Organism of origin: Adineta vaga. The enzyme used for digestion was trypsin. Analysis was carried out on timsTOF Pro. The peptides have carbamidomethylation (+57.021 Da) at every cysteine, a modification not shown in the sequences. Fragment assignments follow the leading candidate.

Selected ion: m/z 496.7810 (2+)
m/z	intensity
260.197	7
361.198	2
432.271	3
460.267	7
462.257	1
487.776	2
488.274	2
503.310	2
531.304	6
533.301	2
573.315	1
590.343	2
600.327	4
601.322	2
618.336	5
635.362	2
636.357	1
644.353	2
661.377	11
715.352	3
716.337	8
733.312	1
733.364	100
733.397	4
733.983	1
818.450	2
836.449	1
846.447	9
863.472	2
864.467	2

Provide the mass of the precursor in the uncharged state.
First m/z − 1.00728, then × 2: 991.547 Da.

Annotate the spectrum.
260.197 = y2, 462.257 = y4, 836.449 = y8, 361.198 = b3, 460.267 = b4, 531.304 = b5, 618.336 = b6, 733.364 = b7, 846.447 = b8, 600.327 = b6-H2O, 715.352 = b7-H2O, 716.337 = b7-NH3, 432.271 = a4, 503.310 = a5, 590.343 = a6, 818.450 = a8, 487.776 = precursor-H2O²⁺

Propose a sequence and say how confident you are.
RGFVASDIK, 99%

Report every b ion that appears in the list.
b3, b4, b5, b6, b7 and b8.

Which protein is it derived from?
Elongation factor 1-alpha (EDS130_LOCUS36439, A0A815LK59, Adineta ricciae), residues 322 to 330 (other genes whose proteins hold it: 23).

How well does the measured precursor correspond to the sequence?
Error in ppm: +2.4 (calculated m/z 496.7798).

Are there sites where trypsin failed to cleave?
missed=1; after R1.